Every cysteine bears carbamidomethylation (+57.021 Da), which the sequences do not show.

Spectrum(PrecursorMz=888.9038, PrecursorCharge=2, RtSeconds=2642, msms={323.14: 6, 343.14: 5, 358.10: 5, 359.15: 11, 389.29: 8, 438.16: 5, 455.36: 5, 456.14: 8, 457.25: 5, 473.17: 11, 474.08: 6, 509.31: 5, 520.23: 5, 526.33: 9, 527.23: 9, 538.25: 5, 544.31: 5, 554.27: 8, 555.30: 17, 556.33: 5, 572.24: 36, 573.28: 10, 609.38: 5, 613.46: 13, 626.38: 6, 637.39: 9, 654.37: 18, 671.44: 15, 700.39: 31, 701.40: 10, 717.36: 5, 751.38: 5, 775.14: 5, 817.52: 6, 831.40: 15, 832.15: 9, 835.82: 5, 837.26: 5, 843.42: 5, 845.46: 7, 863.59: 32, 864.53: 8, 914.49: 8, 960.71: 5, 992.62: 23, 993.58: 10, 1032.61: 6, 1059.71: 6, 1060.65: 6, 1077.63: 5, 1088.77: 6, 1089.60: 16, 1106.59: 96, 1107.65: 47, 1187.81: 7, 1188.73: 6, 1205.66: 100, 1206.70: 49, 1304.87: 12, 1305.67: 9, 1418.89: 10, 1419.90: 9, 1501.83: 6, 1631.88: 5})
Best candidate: DNENVVNEYSSHLEK, probability 99%
Precursor error: -1.8 ppm; Share of listed intensity explained: 83%; Cleavages seen: 12 of 14; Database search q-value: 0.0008; Measured neutral mass: 1775.793 Da; Stretches of unproven order: N2-E3, E14-K15
Peak assignments: 389.29 is y3 | 526.33 is y4 | 613.46 is y5 | 700.39 is y6 | 863.59 is y7 | 992.62 is y8 | 1106.59 is y9 | 1205.66 is y10 | 1304.87 is y11 | 1418.89 is y12 | 831.40 is y14++ | 359.15 is b3 | 473.17 is b4 | 572.24 is b5 | 671.44 is b6 | 914.49 is b8 | 1077.63 is b9 | 1501.83 is b13 | 509.31 is y4-NH3 | 845.46 is y7-H2O | 1088.77 is y9-H2O | 1089.60 is y9-NH3 | 1187.81 is y10-H2O | 455.36 is b4-H2O | 456.14 is b4-NH3 | 554.27 is b5-H2O | 555.30 is b5-NH3 | 654.37 is b6-NH3 | 1059.71 is b9-H2O | 1060.65 is b9-NH3 | 544.31 is a5 | 556.33 is b5-NH3 iso1 | 573.28 is b5 iso1 | 701.40 is y6 iso1 | 864.53 is y7 iso1 | 993.58 is y8 iso1 | 1107.65 is y9 iso1 | 1206.70 is y10 iso1 | 1419.90 is y12 iso1

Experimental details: The sample was taken from Ovis aries. Recorded for this sample: strain: Ile-de-France; material: granulosa cells from preovulatory follicles; fraction: gel band 2. The proteins had been digested by trypsin. Mass spectrometer: LTQ Orbitrap Velos. Fragment m/z values are accurate only to about 0.5.